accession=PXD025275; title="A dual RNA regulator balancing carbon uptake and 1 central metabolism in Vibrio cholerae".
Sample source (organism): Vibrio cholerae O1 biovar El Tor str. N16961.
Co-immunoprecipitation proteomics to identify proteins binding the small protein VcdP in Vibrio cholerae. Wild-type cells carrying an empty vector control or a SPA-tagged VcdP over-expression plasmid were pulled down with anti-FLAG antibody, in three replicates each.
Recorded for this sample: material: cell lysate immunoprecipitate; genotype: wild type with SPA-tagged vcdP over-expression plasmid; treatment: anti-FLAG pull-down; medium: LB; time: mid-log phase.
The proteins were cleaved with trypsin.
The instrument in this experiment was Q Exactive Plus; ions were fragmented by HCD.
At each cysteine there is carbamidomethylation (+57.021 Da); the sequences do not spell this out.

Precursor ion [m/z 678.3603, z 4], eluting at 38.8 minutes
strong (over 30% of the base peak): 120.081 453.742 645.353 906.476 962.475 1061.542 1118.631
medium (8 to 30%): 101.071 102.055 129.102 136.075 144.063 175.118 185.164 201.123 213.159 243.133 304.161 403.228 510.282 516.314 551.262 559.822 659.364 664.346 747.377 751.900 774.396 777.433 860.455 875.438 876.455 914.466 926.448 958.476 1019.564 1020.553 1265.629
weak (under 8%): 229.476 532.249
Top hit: RHQEIIELVQAQGFVSTEELVER (0.99)
Chemical formula: C118H192N34O39 | Mass error: +1.3 ppm | Bond coverage: 18 of 22 | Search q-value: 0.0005 | Order taken from the database: R1-E4, Q10-A11
Peak assignments:
175.118  y1+
304.161  y2+
403.228  y3+
516.314  y4+
645.353  y5+
774.396  y6+
875.438  y7+
962.475  y8+
1061.542  y9+
1265.629  y11+
551.262  b4+
664.346  b5+
777.433  b6+
906.476  b7+
453.742  b7++
1019.564  b8+
510.282  b8++
1118.631  b9+
559.822  b9++
659.364  b11++
751.900  b13++
958.476  y17-H2O++
185.164  internal LV-CO
213.159  internal LV
243.133  internal EI
101.071  imm Q
102.055  imm E
120.081  imm F